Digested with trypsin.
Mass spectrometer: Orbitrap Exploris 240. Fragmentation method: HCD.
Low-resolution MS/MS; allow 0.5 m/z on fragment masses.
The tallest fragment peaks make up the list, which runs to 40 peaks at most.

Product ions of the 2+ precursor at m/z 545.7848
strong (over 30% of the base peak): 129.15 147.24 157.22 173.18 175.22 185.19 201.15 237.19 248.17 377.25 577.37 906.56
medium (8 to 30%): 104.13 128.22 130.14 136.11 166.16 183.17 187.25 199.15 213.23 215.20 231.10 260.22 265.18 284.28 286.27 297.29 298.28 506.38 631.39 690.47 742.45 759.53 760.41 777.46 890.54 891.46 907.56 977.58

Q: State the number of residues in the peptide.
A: Residue count: 10.

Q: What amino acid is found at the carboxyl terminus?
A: Lysine, symbol K.

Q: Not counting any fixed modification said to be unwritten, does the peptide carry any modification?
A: No, nothing to report.

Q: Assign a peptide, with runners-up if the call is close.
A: LAESLAETEK
Match confidence: high
Also possible: n/a

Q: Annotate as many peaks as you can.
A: a2 157.22; b2 185.19; y5 577.37; y1-H2O 129.15; y8 906.56; y1 147.24; y3 377.25; y7 777.46; y9 977.58; y7-H2O 759.53; a3 286.27; y4 506.38; y8 M+1 907.56; y6 690.47

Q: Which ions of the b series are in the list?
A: b2.